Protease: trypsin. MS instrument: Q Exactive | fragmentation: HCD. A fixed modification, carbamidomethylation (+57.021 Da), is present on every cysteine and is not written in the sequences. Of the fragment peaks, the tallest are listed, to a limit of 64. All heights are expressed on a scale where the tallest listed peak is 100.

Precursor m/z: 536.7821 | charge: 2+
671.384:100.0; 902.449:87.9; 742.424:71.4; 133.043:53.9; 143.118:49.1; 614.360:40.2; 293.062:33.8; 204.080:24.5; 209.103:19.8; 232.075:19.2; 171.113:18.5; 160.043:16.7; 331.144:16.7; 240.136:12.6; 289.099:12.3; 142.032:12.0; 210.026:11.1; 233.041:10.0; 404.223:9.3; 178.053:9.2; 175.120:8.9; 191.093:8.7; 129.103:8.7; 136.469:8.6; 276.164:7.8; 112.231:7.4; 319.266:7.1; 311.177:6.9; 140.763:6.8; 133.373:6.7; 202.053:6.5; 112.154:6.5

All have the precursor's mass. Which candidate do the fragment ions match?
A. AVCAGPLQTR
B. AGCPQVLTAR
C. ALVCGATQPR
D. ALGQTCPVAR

Option A. b and y ion matches: 9 for A, 2 for B, 1 for C and 1 for D.

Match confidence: high, 99%
Explained peaks: imm(C(cam)) 133.043; a2 143.118; b2 171.113; y1 175.120; internal CA-CO 204.080; internal CA 232.075; y2 276.164; internal CAG 289.099; b3 331.144; y3 404.223; y5 614.360; y6 671.384; y7 742.424; y8 902.449